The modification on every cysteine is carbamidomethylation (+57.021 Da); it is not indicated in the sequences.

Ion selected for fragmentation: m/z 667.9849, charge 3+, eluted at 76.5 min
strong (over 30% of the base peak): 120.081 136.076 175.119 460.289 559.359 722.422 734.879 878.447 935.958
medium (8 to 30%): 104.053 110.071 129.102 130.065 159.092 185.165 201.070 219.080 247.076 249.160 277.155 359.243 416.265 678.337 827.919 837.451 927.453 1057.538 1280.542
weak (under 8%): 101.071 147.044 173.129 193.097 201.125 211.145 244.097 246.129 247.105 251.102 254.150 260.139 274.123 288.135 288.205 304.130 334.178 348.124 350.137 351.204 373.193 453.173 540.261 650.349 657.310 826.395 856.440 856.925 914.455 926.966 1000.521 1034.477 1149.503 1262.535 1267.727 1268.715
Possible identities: unassigned
Neutral mass: 2000.933 Da

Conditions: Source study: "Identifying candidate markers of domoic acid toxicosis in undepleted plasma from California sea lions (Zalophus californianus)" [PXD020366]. Species: Zalophus californianus. The proteins underwent trypsin digestion. MS/MS acquired on Orbitrap Fusion Lumos.